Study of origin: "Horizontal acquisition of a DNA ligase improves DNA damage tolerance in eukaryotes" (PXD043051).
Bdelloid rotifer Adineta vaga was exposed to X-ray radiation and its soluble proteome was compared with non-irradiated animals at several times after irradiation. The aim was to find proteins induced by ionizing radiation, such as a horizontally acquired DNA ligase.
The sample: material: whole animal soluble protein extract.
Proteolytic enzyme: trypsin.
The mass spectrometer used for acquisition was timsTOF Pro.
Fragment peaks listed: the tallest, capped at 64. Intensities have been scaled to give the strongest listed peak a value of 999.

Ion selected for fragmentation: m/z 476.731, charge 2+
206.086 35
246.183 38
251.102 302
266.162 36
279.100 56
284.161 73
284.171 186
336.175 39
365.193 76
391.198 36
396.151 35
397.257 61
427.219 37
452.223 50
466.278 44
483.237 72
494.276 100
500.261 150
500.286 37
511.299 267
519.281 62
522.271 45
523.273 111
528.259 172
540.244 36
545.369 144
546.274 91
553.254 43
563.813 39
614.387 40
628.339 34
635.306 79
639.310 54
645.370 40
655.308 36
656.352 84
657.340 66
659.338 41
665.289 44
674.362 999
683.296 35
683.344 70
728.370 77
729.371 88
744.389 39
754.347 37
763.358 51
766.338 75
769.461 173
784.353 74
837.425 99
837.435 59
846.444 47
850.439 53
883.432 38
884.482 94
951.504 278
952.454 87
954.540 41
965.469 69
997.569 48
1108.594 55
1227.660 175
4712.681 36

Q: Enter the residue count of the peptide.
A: Its length is 7 residues.

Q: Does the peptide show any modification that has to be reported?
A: None to report.

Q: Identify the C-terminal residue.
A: K, lysine.

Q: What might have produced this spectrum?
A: DYYNLHK
Confidence in the match: confident

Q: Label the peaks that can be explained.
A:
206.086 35 unassigned
246.183 38 unassigned
251.102 302 a2+
266.162 36 y2-H2O+
279.100 56 b2+
284.161 73 unassigned
284.171 186 y2+
336.175 39 unassigned
365.193 76 internal NLH
391.198 36 internal YNL
396.151 35 unassigned
397.257 61 y3+
427.219 37 unassigned
452.223 50 unassigned
466.278 44 unassigned
483.237 72 unassigned
494.276 100 y4-NH3+
500.261 150 unassigned
500.286 37 unassigned
511.299 267 y4+
519.281 62 unassigned
522.271 45 unassigned
523.273 111 unassigned
528.259 172 internal YNLH
540.244 36 unassigned
545.369 144 unassigned
546.274 91 unassigned
553.254 43 unassigned
563.813 39 unassigned
614.387 40 unassigned
628.339 34 unassigned
635.306 79 unassigned
639.310 54 unassigned
645.370 40 unassigned
655.308 36 unassigned
656.352 84 unassigned
657.340 66 y5-NH3+
659.338 41 unassigned
665.289 44 unassigned
674.362 999 y5+
683.296 35 unassigned
683.344 70 unassigned
728.370 77 unassigned
729.371 88 unassigned
744.389 39 unassigned
754.347 37 unassigned
763.358 51 unassigned
766.338 75 unassigned
769.461 173 unassigned
784.353 74 unassigned
837.425 99 y6+
837.435 59 unassigned
846.444 47 unassigned
850.439 53 unassigned
883.432 38 unassigned
884.482 94 unassigned
951.504 278 unassigned
952.454 87 prec+
954.540 41 unassigned
965.469 69 unassigned
997.569 48 unassigned
1108.594 55 unassigned
1227.660 175 unassigned
4712.681 36 unassigned